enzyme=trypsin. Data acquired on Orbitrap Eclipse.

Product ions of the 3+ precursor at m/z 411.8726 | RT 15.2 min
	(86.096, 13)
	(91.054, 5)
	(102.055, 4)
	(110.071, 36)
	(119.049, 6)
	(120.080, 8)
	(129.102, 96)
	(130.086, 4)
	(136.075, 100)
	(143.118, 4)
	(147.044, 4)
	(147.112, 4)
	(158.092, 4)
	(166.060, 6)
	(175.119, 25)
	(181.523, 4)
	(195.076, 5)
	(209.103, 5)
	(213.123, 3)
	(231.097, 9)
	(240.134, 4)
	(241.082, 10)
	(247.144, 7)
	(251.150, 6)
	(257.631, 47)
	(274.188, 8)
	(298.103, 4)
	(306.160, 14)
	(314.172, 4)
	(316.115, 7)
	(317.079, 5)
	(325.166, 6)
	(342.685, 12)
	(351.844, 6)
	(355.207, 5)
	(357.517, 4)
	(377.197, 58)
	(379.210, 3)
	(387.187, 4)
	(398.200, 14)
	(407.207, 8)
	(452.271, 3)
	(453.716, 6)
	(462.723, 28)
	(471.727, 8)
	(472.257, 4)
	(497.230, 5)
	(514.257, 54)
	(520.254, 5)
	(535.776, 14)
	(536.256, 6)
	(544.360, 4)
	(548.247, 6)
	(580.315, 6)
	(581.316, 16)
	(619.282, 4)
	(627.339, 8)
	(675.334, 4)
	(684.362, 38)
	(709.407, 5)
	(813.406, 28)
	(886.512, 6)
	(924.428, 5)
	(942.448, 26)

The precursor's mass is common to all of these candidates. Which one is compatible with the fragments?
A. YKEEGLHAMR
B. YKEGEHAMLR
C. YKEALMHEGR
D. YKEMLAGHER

A, which is YKEEGLHAMR. Matched b and y fragment ions: 14 for A, 8 for B, 6 for C and 6 for D.

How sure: very high
Fragment annotation: 175.119 = y1, 306.160 = y2, 377.197 = y3, 514.257 = y4, 257.631 = y4++, 627.339 = y5, 314.172 = y5++, 684.362 = y6, 342.685 = y6++, 813.406 = y7, 407.207 = y7++, 942.448 = y8, 471.727 = y8++, 535.776 = y9++, 357.517 = y9+++, 158.092 = y1-NH3, 497.230 = y4-NH3, 398.200 = y7-H2O++, 924.428 = y8-H2O, 462.723 = y8-H2O++, 209.103 = int. HA, 251.150 = int. LH, 298.103 = int. EEG-H2O, 316.115 = int. EEG, 379.210 = int. GLHA, 387.187 = int. KEE, 86.096 = imm. L/I, 102.055 = imm. E, 110.071 = imm. H, 136.075 = imm. Y